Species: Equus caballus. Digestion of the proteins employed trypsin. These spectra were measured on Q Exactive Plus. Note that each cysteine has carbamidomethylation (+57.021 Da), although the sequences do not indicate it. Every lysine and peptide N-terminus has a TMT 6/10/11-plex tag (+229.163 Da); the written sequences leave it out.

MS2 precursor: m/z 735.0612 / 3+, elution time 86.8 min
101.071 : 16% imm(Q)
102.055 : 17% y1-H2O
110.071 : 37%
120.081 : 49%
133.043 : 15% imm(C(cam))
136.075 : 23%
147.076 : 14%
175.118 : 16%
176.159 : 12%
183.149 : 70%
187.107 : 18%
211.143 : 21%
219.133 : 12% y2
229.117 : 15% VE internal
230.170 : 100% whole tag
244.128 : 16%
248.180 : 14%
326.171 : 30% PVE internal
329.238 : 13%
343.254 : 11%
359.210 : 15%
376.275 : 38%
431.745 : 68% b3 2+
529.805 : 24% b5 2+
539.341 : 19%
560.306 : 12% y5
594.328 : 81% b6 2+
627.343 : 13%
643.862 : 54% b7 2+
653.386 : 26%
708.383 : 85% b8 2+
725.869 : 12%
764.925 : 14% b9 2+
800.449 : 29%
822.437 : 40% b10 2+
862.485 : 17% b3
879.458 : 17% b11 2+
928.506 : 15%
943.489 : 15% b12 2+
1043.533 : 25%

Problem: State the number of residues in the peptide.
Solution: Residues: 15.

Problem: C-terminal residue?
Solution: Threonine (T).

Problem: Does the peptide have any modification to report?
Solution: The answer is no.

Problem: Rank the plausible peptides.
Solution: KCDPVEVELDNQVVT
Conf.: secure

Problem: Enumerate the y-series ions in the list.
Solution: y2 and y5.